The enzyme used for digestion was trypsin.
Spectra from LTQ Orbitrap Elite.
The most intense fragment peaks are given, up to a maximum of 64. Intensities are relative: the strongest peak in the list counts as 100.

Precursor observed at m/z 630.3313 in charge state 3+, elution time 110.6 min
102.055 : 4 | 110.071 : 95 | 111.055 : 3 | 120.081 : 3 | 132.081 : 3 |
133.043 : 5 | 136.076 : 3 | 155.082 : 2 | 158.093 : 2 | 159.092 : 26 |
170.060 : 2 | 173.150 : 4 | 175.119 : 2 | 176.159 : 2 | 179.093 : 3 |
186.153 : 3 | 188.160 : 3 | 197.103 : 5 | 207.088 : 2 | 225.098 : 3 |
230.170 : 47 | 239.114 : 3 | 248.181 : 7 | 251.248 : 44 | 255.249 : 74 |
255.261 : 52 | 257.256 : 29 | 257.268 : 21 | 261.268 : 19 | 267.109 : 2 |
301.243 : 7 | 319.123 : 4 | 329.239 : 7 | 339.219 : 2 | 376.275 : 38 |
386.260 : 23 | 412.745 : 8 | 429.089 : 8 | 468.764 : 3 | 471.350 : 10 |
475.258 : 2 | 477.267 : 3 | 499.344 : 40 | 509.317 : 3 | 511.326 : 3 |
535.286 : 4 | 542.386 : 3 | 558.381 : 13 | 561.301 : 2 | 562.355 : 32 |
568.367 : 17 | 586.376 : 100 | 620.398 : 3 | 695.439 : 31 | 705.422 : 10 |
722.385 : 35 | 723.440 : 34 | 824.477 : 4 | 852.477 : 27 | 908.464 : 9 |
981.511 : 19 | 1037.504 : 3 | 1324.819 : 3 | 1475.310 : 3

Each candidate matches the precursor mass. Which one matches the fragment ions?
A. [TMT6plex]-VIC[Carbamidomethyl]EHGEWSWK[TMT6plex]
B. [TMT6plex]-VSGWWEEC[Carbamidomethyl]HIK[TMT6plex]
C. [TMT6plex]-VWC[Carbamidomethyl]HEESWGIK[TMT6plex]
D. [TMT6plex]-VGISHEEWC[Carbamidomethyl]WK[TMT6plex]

D ([TMT6plex]-VGISHEEWC[Carbamidomethyl]WK[TMT6plex]). b and y ions matched: 3 for A, 2 for B, 2 for C and 12 for D.

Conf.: near certain
Assignments:
y1: 376.275
y2: 562.355
y3: 722.385
y4: 908.464
y5: 1037.504
b1: 329.239
b2: 386.260
b3: 499.344
b4: 586.376
b5: 723.440
b6: 852.477
b7: 981.511
b4-H2O: 568.367
b5-H2O: 705.422
a1: 301.243
a3: 471.350
a4: 558.381
a5: 695.439
a6: 824.477
int. SH-CO: 197.103
int. SH-H2O: 207.088
int. SH: 225.098
int. HE-CO: 239.114
int. HE: 267.109
imm. E: 102.055
imm. H: 110.071
imm. C(cam): 133.043
imm. W: 159.092
tag ion: 230.170